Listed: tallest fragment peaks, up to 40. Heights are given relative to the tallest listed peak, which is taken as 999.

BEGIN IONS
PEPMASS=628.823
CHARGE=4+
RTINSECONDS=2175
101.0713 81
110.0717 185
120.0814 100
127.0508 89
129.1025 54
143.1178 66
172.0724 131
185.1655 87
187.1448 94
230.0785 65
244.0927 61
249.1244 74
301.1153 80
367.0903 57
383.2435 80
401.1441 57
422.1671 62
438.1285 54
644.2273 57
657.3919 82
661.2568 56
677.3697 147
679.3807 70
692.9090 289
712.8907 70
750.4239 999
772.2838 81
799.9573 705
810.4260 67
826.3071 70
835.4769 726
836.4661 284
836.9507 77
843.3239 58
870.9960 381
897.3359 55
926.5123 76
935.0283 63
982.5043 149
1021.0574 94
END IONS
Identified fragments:
  383.2435 y3
  657.3919 y11 2+
  692.9090 y12 2+
  750.4239 y13 2+
  799.9573 y14 2+
  835.4769 y15 2+
  870.9960 y16 2+
  935.0283 y17 2+
  1021.0574 y19 2+
  172.0724 b2
  401.1441 b4
  644.2273 b7
  772.2838 b8
  843.3239 b9
  129.1025 y1-H2O
  926.5123 y17-NH3 2+
  826.3071 b9-NH3
  897.3359 b10-NH3
  230.0785 internal ND
  244.0927 internal DQ
  301.1153 internal NDA
  101.0713 imm(Q)
  110.0717 imm(H)
  120.0814 imm(F)
Best candidate: GNNDAGDQAAVDALRLSFNSLHVK - fairly high
Mods: none
Elemental formula: C106H170N34O37
Calculated monoisotopic mass: 2511.2466 Da
Intensity explained: 76%
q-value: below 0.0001

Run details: The study covers Nitratidesulfovibrio vulgaris str. Hildenborough and Methanococcus maripaludis S2. Experimental condition: material: whole cells; medium: CCMA medium, anaerobic, 37 °C; time: stationary phase. Protein cleavage by trypsin. Instrument used: Orbitrap Exploris 480. Fragmentation used: HCD.